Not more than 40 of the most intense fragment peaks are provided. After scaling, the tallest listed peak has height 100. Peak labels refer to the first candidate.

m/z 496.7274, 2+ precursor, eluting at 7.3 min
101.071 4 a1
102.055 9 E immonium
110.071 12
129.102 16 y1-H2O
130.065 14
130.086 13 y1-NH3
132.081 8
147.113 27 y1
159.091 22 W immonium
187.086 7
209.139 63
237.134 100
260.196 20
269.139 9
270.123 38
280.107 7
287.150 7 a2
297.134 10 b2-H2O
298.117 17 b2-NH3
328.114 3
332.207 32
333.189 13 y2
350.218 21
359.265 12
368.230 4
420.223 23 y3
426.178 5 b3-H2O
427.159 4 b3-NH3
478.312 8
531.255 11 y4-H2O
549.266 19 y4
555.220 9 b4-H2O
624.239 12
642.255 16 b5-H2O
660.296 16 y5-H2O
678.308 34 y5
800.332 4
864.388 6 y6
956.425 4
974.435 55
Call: QWEESWK
Estimated probability: 0.99
Close rivals: n/a
Calculated mass: 991.4399 Da; Mass error: +0.3 ppm; Share of listed intensity explained: 39%; Bonds covered: 6 of 6; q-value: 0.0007; Order taken from the database: none

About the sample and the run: Cell line proteomes, likely fractionated for deep coverage and in part stable isotope labelled; LC-MS/MS on Orbitrap Fusion Lumos; reprocessed with MaxQuant. The digesting enzyme was trypsin. Run on Orbitrap Fusion Lumos.